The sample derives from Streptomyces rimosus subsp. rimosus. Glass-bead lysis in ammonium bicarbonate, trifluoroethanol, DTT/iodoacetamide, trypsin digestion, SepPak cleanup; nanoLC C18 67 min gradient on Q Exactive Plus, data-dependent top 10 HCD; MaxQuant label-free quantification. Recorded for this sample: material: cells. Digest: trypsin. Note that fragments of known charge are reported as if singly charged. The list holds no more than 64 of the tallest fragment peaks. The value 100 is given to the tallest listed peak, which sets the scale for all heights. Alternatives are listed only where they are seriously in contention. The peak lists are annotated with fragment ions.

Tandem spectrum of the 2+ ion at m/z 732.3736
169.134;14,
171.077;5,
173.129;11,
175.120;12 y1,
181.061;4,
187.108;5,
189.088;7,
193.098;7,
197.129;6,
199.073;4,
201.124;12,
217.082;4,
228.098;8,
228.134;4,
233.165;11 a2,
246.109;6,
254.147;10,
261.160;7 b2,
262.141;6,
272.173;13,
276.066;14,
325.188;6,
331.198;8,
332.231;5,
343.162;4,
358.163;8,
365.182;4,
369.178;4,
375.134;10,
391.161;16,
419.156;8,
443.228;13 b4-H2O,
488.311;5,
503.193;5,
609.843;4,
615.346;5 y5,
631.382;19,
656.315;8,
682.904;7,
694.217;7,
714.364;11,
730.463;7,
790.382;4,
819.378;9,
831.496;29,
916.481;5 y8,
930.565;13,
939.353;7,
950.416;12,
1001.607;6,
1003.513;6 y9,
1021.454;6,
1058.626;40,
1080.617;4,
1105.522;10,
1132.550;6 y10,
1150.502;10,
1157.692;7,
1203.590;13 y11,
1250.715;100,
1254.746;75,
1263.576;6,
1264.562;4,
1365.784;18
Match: FLAESSVDTPELR
Posterior probability: 90%
Precursor mass error: +1.6 ppm; Matched intensity: 11%; Bonds covered: 6 of 12; Organism: Streptomyces rimosus